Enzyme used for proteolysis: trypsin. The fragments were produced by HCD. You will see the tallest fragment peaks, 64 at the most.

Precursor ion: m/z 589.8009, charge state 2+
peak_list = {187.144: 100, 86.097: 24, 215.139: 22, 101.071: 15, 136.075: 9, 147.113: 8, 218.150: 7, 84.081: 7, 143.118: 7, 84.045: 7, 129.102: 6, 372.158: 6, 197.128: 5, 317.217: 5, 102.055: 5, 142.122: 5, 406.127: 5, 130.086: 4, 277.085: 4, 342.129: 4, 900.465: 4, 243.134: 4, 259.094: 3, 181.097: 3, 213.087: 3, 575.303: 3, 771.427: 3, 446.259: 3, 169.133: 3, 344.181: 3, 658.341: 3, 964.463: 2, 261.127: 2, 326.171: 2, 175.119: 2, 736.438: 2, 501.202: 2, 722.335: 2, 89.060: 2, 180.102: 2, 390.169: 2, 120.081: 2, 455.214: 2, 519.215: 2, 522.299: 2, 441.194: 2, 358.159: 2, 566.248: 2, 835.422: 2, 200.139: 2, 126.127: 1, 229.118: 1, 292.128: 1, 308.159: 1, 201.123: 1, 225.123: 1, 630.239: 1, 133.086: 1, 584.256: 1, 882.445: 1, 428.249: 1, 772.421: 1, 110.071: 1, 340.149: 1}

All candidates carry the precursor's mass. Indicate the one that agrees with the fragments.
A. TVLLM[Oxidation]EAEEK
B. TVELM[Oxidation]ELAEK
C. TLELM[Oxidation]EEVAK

C fits best. b and y ions with a match: 2 for A, 2 for B and 10 for C.

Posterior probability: 99%
Explained peaks:
187.14 → a2
86.10 → imm L/I
215.14 → b2
147.11 → y1
218.15 → y2
84.08 → imm K-NH3
84.05 → imm E-H2O
129.10 → y1-H2O
372.16 → int(ELM[Oxidation]-H2O)
197.13 → b2-H2O
317.22 → y3
102.06 → imm E
406.13 → int(M[Oxidation]EE)
130.09 → y1-NH3
277.09 → int(M[Oxidation]E)
900.47 → y8-CH4SO
243.13 → int(LE)
259.09 → int(EE)
575.30 → y5
771.43 → y7-CH4SO
446.26 → y4
344.18 → b3
658.34 → y6-CH4SO
964.46 → y8
261.13 → int(LM[Oxidation])
326.17 → b3-H2O
722.34 → y6
390.17 → int(ELM[Oxidation])
358.16 → int(EEV)
835.42 → y7
200.14 → y2-H2O
229.12 → int(EV)
201.12 → y2-NH3
225.12 → int(LE-H2O)
428.25 → y4-H2O
340.15 → int(EEV-H2O)